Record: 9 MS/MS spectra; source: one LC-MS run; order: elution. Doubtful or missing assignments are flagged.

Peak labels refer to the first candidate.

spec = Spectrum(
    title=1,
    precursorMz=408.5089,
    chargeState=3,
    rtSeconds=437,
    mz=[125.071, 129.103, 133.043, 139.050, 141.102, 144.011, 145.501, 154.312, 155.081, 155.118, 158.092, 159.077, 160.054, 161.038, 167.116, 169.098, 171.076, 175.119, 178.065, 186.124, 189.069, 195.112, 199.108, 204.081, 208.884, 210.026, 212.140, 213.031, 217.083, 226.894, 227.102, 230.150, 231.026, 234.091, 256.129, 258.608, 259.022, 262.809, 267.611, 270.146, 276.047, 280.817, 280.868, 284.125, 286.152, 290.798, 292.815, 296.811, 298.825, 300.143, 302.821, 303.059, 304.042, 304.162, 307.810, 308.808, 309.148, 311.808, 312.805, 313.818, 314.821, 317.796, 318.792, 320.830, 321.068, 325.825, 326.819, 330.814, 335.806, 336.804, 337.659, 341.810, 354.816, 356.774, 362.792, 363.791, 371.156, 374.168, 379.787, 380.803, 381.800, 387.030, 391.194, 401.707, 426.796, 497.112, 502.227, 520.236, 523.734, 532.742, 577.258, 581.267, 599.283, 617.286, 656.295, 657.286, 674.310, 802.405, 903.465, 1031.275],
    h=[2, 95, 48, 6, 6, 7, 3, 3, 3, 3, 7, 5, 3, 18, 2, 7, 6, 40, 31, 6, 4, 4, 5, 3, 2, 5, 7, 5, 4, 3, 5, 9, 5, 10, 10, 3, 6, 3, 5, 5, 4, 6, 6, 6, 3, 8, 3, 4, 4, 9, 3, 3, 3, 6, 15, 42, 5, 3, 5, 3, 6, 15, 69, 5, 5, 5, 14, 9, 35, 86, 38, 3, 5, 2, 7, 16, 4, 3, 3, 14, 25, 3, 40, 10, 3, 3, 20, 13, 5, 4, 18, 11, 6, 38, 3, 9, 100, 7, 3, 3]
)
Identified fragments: 175.119 y1 +R | 304.162 y2 +E | 391.194 y3 +S | 577.258 y4 +E(+57.02) | 674.310 y5 +P | 337.659 y5++ | 802.405 y6 +K | 401.707 y6++ | 321.068 b2 +C(+57.02)C(+57.02) | 158.092 y1-NH3 | 286.152 y2-H2O | 374.168 y3-NH3 | 656.295 y5-H2O | 657.286 y5-NH3 | 523.734 y8-NH3++ | 303.059 b2-H2O | 133.043 a1 | 371.156 int. PE(+57.02)S
Sequence: C(+57.02)C(+57.02)TKPE(+57.02)SER - 50%; alternatively C(+57.02)C(+57.02)TK(+57.02)PESER - 10%; alternatively other - 40%
Same sequence; the site is what is uncertain.

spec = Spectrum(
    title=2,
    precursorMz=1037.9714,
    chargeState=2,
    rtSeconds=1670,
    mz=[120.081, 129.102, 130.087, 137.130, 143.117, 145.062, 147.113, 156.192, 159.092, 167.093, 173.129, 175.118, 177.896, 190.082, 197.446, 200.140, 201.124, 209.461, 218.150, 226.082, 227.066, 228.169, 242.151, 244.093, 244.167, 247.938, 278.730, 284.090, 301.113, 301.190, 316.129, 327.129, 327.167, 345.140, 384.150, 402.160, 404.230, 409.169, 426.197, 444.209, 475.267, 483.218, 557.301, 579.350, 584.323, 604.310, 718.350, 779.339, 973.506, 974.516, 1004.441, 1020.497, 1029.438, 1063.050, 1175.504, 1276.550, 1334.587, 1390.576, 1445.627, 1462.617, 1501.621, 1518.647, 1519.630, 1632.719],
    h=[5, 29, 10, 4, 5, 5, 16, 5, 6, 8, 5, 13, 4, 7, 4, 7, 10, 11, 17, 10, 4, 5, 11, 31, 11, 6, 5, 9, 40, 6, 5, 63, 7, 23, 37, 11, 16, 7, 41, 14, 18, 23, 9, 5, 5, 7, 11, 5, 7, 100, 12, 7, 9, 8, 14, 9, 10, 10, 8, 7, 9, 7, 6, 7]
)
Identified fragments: 147.113 y1 +K | 218.150 y2 +A | 404.230 y3 +W | 475.267 y4 +A | 604.310 y5 +E | 718.350 y6 +N | 1175.504 y10 | 1276.550 y11 +T | 1518.647 y13 +QN | 244.093 b2 +DQ | 345.140 b3 +T | 444.209 b4 +V | 557.301 b5 +I | 129.102 y1-H2O | 130.087 y1-NH3 | 200.140 y2-H2O | 201.124 y2-NH3 | 1501.621 y13-NH3 | 226.082 b2-H2O | 227.066 b2-NH3 | 327.129 b3-H2O | 426.197 b4-H2O | 242.151 int. IQ | 159.092 immonium W
Sequence: DQTVIQNTD(+57.02)GNNNEAWAK - 70%; alternatively other - 30%

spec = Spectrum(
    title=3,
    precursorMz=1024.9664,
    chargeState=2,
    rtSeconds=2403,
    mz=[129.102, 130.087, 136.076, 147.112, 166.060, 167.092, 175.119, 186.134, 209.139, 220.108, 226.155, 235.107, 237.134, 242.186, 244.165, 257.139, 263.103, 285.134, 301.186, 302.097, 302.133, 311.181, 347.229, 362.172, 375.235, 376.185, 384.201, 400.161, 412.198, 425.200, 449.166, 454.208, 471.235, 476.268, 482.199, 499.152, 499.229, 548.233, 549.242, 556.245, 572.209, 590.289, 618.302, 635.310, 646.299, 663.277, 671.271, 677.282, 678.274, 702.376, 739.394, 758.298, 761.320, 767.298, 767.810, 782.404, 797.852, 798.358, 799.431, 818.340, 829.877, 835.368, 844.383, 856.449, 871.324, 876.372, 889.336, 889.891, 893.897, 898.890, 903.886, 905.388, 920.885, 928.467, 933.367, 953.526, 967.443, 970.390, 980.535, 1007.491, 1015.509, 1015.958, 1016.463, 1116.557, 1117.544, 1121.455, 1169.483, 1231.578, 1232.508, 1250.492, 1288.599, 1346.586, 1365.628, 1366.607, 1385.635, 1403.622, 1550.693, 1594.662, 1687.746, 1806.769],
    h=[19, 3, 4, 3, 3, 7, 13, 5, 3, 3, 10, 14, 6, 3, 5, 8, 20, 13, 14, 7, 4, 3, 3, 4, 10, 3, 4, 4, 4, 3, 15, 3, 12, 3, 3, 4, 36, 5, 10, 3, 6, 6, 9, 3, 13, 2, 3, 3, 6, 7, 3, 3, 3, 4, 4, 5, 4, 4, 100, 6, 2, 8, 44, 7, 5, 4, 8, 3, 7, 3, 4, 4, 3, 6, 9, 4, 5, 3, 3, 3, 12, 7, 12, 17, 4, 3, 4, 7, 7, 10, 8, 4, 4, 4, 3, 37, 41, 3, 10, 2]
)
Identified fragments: 175.119 y1 +R | 375.235 y3 +TV | 702.376 y6 +PTE | 799.431 y7 +P | 928.467 y8 +E | 1015.509 y9 +S | 1116.557 y10 +T | 1231.578 y11 +D | 1403.622 y12 +D(+57.02) | 1550.693 y13 +F | 1687.746 y14 +H | 844.383 y14++ | 967.443 y16++ +FV | 263.103 b2 +DF | 362.172 b3 +V | 499.229 b4 +H | 646.299 b5 +F | 818.340 b6 +D(+57.02) | 933.367 b7 +D | 1121.455 b9 +TS | 1250.492 b10 +E | 782.404 y7-NH3 | 1385.635 y12-H2O | 835.368 y14-H2O++ | 235.107 a2 | 471.235 a4 | 618.302 a5 | 1015.958 prec-H2O++ | 1016.463 prec-NH3++ | 209.139 int. VH-CO | 237.134 int. VH | 257.139 int. HF-CO | 285.134 int. HF | 384.201 int. FVH | 425.200 int. EPPT | 572.209 int. HFD(+57.02)D
Sequence: DFVHFD(+57.02)DTSEPPTETVR - 45%; alternatively DFVHFDD(+57.02)TSEPPTETVR - 30%; alternatively other - 25%
Same sequence; the site is what is uncertain.

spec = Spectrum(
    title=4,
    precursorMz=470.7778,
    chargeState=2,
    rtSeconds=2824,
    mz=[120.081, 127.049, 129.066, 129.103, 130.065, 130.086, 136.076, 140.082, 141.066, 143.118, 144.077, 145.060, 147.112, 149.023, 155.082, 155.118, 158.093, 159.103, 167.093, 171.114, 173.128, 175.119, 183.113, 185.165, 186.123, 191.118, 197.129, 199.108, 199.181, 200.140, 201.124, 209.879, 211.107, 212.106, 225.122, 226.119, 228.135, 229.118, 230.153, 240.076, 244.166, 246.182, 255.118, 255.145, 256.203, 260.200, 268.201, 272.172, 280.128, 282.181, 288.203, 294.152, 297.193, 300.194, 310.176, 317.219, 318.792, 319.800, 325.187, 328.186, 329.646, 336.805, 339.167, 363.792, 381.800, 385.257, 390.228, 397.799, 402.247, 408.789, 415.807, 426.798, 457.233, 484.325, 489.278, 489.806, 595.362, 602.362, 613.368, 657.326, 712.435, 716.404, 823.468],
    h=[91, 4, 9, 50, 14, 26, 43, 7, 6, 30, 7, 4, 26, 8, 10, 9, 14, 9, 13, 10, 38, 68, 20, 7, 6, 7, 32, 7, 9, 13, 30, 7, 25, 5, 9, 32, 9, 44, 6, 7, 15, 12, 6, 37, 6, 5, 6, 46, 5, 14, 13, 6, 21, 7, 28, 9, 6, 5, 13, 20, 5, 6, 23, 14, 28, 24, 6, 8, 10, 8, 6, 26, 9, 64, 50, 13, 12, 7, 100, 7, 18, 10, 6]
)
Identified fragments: 175.119 y1 +R | 272.172 y2 +P | 385.257 y3 +I | 484.325 y4 +V | 613.368 y5 +E | 712.435 y6 +V | 229.118 b2 +(+27.99)-VT | 328.186 b3 +V | 457.233 b4 +E | 158.093 y1-NH3 | 255.145 y2-NH3 | 595.362 y5-H2O | 211.107 b2-H2O | 310.176 b3-H2O | 201.124 a2 | 300.194 a3
Sequence: (+27.99)-VTVEVIPR - 90%

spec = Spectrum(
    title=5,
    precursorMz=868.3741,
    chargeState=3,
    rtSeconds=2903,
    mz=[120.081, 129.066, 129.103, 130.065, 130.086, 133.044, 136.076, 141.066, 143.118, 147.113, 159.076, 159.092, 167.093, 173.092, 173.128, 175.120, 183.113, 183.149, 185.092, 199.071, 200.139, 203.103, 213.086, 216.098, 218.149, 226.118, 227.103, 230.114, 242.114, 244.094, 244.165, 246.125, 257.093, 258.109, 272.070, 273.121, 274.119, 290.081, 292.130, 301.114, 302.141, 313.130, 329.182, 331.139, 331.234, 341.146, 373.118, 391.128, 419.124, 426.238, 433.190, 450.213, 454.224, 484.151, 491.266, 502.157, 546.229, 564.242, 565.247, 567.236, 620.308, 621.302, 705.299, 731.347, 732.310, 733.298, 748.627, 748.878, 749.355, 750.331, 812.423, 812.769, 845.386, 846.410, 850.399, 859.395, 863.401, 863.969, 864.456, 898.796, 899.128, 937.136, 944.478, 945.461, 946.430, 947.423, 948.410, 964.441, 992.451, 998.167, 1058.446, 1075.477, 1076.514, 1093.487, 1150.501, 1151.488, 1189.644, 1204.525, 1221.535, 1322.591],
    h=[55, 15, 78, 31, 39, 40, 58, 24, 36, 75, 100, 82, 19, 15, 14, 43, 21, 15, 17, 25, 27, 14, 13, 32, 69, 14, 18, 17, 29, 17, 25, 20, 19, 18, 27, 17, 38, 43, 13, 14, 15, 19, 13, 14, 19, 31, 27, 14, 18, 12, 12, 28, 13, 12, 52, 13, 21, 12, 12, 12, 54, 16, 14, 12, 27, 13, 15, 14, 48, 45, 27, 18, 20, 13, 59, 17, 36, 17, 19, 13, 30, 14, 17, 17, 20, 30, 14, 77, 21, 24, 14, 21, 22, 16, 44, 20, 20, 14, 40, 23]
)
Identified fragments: 147.113 y1 +K | 218.149 y2 +A | 331.234 y3 +I | 491.266 y4 +C(+57.02) | 620.308 y5 +E | 749.355 y6 +E | 850.399 y7 +T | 964.441 y8 +N | 1150.501 y9 +E(+57.02) | 1221.535 y10 +A | 1322.591 y11 +T | 274.119 b2 +WS | 331.139 b3 +G | 565.247 b5 +FS | 750.331 b8 +GGA | 863.401 b9 +I | 992.451 b10 +E | 129.103 y1-H2O | 130.086 y1-NH3 | 200.139 y2-H2O | 302.141 y5-NH3++ | 731.347 y6-H2O | 946.430 y8-H2O | 947.423 y8-NH3 | 567.236 y9-NH3++ | 1204.525 y10-NH3 | 313.130 b3-H2O | 732.310 b8-H2O | 845.386 b9-H2O | 246.125 a2 | 129.066 int. GA | 173.092 int. TA | 216.098 int. NT | 230.114 int. AE(+57.02)-CO | 258.109 int. AE(+57.02) | 272.070 int. EC(+57.02)-H2O | 273.121 int. SGGA | 290.081 int. EC(+57.02) | 292.130 int. SGF | 301.114 int. E(+57.02)N | 373.118 int. C(+57.02)ET-H2O | 391.128 int. C(+57.02)ET | 419.124 int. EC(+57.02)E | 120.081 immonium F | 133.044 immonium C(cam) | 159.092 immonium W
Sequence: WSGFSGGAIEC(+57.02)ETAE(+57.02)NTEEC(+57.02)IAK - 70%; alternatively other - 30%

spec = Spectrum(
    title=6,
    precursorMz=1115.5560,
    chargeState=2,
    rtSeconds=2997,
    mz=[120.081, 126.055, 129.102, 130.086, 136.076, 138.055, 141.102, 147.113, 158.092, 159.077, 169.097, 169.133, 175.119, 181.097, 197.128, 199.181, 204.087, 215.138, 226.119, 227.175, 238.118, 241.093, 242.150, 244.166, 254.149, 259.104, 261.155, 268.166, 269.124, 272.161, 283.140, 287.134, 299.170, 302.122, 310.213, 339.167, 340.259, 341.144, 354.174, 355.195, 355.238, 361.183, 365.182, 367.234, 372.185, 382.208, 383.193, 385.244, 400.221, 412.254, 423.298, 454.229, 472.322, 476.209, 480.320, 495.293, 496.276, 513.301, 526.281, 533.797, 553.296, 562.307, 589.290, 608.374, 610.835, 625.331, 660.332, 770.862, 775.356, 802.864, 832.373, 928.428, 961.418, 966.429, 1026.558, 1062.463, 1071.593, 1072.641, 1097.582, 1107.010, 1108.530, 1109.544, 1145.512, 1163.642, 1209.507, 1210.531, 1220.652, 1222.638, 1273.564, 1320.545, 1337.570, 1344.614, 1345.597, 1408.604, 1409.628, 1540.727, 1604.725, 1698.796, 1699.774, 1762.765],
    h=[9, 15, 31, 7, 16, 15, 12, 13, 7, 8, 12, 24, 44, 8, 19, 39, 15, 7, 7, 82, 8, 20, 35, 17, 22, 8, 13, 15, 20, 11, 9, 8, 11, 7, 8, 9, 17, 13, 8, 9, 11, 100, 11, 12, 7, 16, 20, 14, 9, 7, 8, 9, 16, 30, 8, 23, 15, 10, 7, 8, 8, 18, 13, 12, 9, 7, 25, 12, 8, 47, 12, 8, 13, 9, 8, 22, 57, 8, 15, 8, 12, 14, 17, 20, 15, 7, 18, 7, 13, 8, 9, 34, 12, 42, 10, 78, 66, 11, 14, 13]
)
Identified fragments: 175.119 y1 +R | 361.183 y3 +GE | 476.209 y4 +D | 589.290 y5 +I | 660.332 y6 +A | 832.373 y7 +D(+57.02) | 961.418 y8 +E | 1062.463 y9 +T | 1209.507 y10 +M(+15.99) | 1337.570 y11 +Q | 1408.604 y12 +A | 1604.725 y14 +PV | 802.864 y14++ | 1762.765 y16 +GT | 227.175 b2 +IL | 340.259 b3 +L | 158.092 y1-NH3 | 287.134 y2-NH3 | 1145.512 y10-CH4SO | 1273.564 y11-CH4SO | 1320.545 y11-NH3 | 1540.727 y14-CH4SO | 770.862 y14-CH4SO++ | 1698.796 y16-CH4SO | 608.374 b6-H2O | 199.181 a2 | 268.166 int. PVA | 299.170 int. LQG | 355.195 int. GTPV | 400.221 int. LQGT | 412.254 int. LLQG
Sequence: ILLQGTPVAQM(+15.99)TED(+57.02)AIDGER - 45%; alternatively ILLQGTPVAQM(+15.99)TE(+57.02)DAIDGER - 25%; alternatively other - 30%
Same sequence; the site is what is uncertain.

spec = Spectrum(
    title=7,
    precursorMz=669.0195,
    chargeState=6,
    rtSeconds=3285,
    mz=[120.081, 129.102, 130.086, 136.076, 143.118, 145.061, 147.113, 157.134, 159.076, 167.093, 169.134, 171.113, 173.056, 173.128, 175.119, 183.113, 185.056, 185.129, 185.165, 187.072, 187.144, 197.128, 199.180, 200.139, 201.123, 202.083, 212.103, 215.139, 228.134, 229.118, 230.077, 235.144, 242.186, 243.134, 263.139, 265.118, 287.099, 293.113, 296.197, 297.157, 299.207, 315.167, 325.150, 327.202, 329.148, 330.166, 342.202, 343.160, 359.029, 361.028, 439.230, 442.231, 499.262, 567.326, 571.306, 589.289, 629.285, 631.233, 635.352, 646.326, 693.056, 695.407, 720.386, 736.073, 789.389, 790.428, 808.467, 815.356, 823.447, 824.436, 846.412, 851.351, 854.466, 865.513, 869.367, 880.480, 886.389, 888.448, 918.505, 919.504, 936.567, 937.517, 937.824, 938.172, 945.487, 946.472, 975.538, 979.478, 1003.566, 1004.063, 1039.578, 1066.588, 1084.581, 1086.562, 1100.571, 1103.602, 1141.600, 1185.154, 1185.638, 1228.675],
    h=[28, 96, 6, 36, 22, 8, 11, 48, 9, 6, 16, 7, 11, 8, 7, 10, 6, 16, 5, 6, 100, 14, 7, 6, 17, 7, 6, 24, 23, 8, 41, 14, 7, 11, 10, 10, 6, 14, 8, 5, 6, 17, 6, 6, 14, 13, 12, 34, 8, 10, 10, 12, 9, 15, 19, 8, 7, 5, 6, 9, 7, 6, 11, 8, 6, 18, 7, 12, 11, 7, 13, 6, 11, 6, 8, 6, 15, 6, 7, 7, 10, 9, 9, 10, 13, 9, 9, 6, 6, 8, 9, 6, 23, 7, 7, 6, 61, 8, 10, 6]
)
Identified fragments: 147.113 y1 +K | 499.262 y4 +H(+57.02)GT | 167.093 y4+++ | 646.326 y5 +F | 846.412 y7 +AE | 945.487 y8 +V | 1141.600 y10 +PV | 571.306 y10++ | 635.352 y11++ +K | 854.466 y15++ | 918.505 y16++ +K | 1003.566 y18++ +GL | 693.056 y19+++ +A | 1103.602 y20++ +E | 736.073 y20+++ | 1185.154 y21++ +Y | 790.428 y21+++ | 823.447 y22+++ +V | 185.129 b2 +AI | 629.285 b6 | 815.356 b8 +AD | 886.389 b9 +A | 129.102 y1-H2O | 130.086 y1-NH3 | 869.367 b9-NH3 | 157.134 a2 | 228.134 int. GGL | 230.077 int. DGG | 296.197 int. PVV | 297.157 int. ISN-H2O | 299.207 int. GLK | 315.167 int. ISN | 327.202 int. GGLV | 330.166 int. TLD | 343.160 int. LDGG | 439.230 int. PNNL | 567.326 int. PNNLK | 120.081 immonium F | 136.076 immonium Y | 1004.063 y18++ 13C
Sequence: AISNNEADAVTLDGGLVYEAGLKPNNLKPVVAEFH(+57.02)GTK - 70%; alternatively other - 30%

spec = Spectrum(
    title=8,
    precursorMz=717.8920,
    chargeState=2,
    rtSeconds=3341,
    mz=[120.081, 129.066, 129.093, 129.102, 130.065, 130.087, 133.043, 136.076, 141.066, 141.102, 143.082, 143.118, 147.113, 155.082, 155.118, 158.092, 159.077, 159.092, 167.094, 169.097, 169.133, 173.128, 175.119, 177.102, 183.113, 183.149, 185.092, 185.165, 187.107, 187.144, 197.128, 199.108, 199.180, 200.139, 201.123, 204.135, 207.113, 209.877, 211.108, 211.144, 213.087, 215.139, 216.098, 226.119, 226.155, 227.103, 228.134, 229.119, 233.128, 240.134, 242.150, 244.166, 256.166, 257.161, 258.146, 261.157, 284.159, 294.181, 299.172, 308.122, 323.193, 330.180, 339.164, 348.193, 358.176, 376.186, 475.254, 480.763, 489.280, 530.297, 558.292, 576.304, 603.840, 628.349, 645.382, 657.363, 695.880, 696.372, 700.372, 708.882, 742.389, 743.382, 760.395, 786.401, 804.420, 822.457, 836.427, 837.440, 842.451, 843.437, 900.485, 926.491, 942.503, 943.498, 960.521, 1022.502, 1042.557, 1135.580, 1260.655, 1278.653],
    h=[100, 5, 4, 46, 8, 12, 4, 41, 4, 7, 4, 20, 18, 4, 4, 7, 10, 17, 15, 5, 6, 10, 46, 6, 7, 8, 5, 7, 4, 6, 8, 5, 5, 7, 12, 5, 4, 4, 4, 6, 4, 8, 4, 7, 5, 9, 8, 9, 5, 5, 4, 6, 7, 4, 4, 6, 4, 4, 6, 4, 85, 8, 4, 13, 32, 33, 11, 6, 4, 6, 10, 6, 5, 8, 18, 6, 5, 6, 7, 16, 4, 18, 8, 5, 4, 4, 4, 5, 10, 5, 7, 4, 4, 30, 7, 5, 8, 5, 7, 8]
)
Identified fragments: 175.119 y1 +R | 645.382 y5 | 760.395 y6 +D | 960.521 y8 +TV | 480.763 y8++ | 530.297 y9++ +V | 603.840 y10++ +F | 229.119 b2 +(+27.99)-LS | 376.186 b3 +F | 475.254 b4 +V | 576.304 b5 +T | 1260.655 b11 | 158.092 y1-NH3 | 628.349 y5-NH3 | 742.389 y6-H2O | 743.382 y6-NH3 | 842.451 y7-NH3 | 942.503 y8-H2O | 943.498 y8-NH3 | 1042.557 y9-NH3 | 211.108 b2-H2O | 358.176 b3-H2O | 558.292 b5-H2O | 657.363 b6-H2O | 201.123 a2 | 348.193 a3 | 708.882 prec-H2O++ | 200.139 int. NL-CO | 228.134 int. NL | 120.081 immonium F
Sequence: (+27.99)-LSFVTVDSNLRR - 90%

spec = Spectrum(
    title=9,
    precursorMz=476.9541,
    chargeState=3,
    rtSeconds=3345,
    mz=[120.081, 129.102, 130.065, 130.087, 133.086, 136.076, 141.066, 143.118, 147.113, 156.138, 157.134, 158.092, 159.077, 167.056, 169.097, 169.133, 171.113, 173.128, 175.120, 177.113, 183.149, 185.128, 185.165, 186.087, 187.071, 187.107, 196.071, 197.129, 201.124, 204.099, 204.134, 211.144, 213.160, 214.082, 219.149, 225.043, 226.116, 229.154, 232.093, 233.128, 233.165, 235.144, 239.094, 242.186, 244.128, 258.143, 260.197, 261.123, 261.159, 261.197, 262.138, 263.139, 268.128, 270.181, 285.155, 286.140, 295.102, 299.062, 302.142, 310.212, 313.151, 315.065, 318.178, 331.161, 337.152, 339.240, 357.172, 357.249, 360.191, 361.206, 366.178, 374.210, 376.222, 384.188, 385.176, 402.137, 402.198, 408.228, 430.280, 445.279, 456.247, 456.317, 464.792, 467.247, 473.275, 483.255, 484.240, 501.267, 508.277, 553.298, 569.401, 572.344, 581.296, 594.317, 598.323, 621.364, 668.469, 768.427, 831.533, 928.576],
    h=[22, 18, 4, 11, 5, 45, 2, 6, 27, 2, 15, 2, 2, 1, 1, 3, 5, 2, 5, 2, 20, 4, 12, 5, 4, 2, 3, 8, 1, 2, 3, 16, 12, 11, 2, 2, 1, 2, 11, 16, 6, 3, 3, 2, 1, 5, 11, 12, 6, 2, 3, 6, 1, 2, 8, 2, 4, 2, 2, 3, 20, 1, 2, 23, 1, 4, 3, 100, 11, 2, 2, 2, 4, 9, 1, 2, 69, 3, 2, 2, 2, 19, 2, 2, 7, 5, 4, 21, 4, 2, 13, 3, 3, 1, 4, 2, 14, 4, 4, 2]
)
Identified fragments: 147.113 y1 +K | 260.197 y2 +L | 357.249 y3 +P | 456.317 y4 +V | 569.401 y5 +I | 668.469 y6 +V | 831.533 y7 +Y | 464.792 y8++ +P | 232.093 b2 +(+57.02)-SS | 331.161 b3 +V | 402.198 b4 +A | 501.267 b5 +V | 598.323 b6 +P | 129.102 y1-H2O | 130.087 y1-NH3 | 242.186 y2-H2O | 339.240 y3-H2O | 214.082 b2-H2O | 313.151 b3-H2O | 384.188 b4-H2O | 483.255 b5-H2O | 204.099 a2 | 143.118 int. VA-CO | 169.097 int. SV-H2O | 169.133 int. VP-CO | 171.113 int. VA | 183.149 int. PL-CO | 185.165 int. VI-CO | 187.107 int. SV | 197.129 int. VP | 211.144 int. PL | 213.160 int. VI | 233.128 int. PY-CO | 235.144 int. YV-CO | 258.143 int. SVA | 261.123 int. PY | 263.139 int. YV | 270.181 int. VAV | 310.212 int. IVP | 360.191 int. VPY | 376.222 int. YVI | 473.275 int. PYVI | 572.344 int. PYVIV | 136.076 immonium Y
Sequence: (+57.02)-SSVAVPYVIVPLK - 70%; alternatively other - 30%

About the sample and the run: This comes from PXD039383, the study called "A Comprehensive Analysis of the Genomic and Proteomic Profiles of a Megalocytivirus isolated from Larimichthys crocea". Material from Megalocytivirus sp. was analysed. Lysis in urea/SDS buffer, reduction with DTT, alkylation with iodoacetamide, acetone precipitation, trypsin digestion, C18 desalting; nanoLC C18 with Q Exactive HF, data-dependent acquisition, m/z 350-1500. Sample conditions: strain: FD201807; material: supernatant of virus-infected cells; genome: OQ475017. The digestion used trypsin. Instrument used: Q Exactive HF. Fragmentation used: HCD.